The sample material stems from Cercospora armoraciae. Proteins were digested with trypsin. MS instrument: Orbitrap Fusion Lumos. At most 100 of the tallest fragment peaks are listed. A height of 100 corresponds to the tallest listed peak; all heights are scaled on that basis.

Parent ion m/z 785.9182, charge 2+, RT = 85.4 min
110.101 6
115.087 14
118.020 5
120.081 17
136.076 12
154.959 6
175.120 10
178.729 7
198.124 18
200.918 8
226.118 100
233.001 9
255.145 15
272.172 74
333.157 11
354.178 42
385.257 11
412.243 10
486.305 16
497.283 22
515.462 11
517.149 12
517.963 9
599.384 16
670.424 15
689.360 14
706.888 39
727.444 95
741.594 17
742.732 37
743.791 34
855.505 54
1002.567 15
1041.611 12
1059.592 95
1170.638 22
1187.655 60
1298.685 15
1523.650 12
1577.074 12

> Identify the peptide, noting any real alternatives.
SAPQQGFQGALTIPR [secure]

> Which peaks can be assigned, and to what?
175.120 y1, 272.172 y2, 385.257 y3, 486.305 y4, 599.384 y5, 670.424 y6, 727.444 y7, 855.505 y8, 1002.567 y9, 1059.592 y10, 1187.655 y11, 706.888 y13++, 255.145 y2-NH3, 1170.638 y11-NH3, 1298.685 y12-NH3, 198.124 int PQ-CO, 226.118 int PQ, 333.157 int QGF, 354.178 int PQQ, 120.081 imm(F)

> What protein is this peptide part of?
Glycoside hydrolase family 32 protein (CKM354_001078400, A0A9P3FKS6, Cercospora kikuchii), residues 396 to 410 (other genes whose proteins hold it: 1).

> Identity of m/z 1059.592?
The peak at m/z 1059.592 is the ion y10, which here means the last 10 residues (GFQGALTIPR), charge 1+.

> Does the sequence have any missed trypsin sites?
No missed cleavages.